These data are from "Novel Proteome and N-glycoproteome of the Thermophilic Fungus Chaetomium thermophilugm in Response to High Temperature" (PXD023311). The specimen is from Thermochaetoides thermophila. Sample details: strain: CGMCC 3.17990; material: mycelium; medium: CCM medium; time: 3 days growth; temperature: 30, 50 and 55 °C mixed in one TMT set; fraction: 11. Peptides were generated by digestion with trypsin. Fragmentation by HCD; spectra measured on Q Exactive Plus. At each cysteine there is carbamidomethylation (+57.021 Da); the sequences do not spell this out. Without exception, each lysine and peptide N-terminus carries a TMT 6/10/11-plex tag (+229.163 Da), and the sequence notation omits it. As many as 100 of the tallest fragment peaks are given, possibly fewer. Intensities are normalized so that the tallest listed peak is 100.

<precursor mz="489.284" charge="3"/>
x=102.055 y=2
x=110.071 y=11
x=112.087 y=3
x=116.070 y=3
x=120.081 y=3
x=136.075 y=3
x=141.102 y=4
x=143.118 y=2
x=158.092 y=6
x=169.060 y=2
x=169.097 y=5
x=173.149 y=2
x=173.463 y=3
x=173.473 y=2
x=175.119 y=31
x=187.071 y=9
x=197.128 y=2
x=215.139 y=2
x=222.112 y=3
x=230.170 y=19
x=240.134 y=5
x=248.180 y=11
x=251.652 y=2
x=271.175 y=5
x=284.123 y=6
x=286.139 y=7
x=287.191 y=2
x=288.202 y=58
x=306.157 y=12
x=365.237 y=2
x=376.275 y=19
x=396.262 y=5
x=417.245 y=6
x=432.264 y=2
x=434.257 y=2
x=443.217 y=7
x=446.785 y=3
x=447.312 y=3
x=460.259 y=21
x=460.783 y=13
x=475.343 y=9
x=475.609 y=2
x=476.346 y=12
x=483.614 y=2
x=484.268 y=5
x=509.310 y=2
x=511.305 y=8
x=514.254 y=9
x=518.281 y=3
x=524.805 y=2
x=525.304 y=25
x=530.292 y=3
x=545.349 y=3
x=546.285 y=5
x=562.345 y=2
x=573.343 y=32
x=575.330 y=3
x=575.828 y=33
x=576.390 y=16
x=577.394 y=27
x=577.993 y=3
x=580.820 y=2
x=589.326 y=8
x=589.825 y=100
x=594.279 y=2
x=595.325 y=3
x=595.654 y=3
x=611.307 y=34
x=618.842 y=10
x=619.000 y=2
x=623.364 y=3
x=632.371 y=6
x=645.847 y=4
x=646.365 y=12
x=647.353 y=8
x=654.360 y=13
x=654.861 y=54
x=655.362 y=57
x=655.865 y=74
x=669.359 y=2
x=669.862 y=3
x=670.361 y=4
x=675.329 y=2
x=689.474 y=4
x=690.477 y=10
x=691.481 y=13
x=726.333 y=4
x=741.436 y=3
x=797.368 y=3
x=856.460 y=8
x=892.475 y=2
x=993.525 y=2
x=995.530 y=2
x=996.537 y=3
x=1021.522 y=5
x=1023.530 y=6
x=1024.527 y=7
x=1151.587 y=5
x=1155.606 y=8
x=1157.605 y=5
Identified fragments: 175.119 is y1, 288.202 is y2, 417.245 is y3, 546.285 is y4, 675.329 is y5, 287.191 is b1, 434.257 is b2, 396.262 is b3++, 460.783 is b4++, 525.304 is b5++, 589.825 is b6++, 646.365 is b7++, 158.092 is y1-NH3, 271.175 is y2-NH3, 580.820 is b6-H2O++, 483.614 is precursor-NH3+++, 102.055 is E immonium, 112.087 is R-NH3 immonium, 120.081 is F immonium, 230.170 is whole tag
Candidate peptides:
1. GFKEEEIR [0.99]
Calculated monoisotopic mass: 1464.8342 Da | Bonds covered: 7 of 7 | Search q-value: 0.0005 | Source protein: Protein MLP1 homolog (MLP1, G0SA56) | Residues: 1348-1355 | Taxon: Chaetomium thermophilum | Precursor neutral mass: 1464.830 Da